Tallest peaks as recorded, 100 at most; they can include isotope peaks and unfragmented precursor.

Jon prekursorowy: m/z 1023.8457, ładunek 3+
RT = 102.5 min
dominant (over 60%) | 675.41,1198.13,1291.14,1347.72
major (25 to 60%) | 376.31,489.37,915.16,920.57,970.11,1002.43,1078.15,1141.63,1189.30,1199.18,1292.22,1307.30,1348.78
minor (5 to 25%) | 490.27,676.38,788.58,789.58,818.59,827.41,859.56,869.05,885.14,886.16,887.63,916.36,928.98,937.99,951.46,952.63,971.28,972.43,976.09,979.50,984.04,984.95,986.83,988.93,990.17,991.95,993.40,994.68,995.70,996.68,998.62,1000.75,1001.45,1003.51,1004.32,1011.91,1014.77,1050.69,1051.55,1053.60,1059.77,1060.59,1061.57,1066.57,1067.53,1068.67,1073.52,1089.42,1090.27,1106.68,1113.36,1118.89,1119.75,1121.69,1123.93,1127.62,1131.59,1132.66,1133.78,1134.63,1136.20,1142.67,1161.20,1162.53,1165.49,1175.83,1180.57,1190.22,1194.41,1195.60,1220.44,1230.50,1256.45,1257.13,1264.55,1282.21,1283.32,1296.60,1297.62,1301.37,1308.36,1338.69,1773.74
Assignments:
* 376.31 = y1
* 489.37 = y2
* 490.27 = y2 M+1
* 675.41 = y3
* 676.38 = y3 M+1
* 788.58 = y4
* 789.58 = y4 M+1
* 885.14 = y10++
* 887.63 = b13++
* 920.57 = y11++
* 928.98 = b14-H2O++
* 937.99 = b14++
* 951.46 = y5
* 970.11 = y12++
* 1002.43 = b8 or b15++
* 1066.57 = y6
* 1067.53 = y6 M+1
* 1078.15 = y14++
* 1113.36 = b9-H2O
* 1132.66 = b17-H2O++
* 1141.63 = b17++
* 1195.60 = y7
* 1198.13 = b18++
* 1230.50 = b10
* 1257.13 = y17++
* 1282.21 = b19-H2O++
* 1291.14 = b19++
* 1296.60 = y8
* 1297.62 = y8 M+1
* 1307.30 = y18++
* 1338.69 = b20-H2O++
* 1347.72 = b20++
* 1773.74 = b13
Likeliest peptide: C[+125.0477]DITDNQSEVADK[+229.1629]TEDYLWLK[+229.1629]
Match probability: 99%
Elemental formula: C129[13C]8H211N29[15N]2O46S | Theoretical neutral mass: 3068.5054 Da | Intensity explained: 52% | Cleavages seen: 14 of 20 | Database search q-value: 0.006 | Taxon: Mus musculus | Precursor neutral mass: 3068.515 Da

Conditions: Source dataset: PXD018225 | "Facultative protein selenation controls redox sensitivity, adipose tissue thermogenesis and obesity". organism=Mus musculus. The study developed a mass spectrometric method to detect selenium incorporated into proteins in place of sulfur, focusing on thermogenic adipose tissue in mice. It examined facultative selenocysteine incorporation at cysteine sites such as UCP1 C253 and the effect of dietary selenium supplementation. The sample was digested using trypsin. Tandem mass spectra were obtained on LTQ Orbitrap Velos by means of CID fragmentation. Fragment tolerance: 0.5 m/z.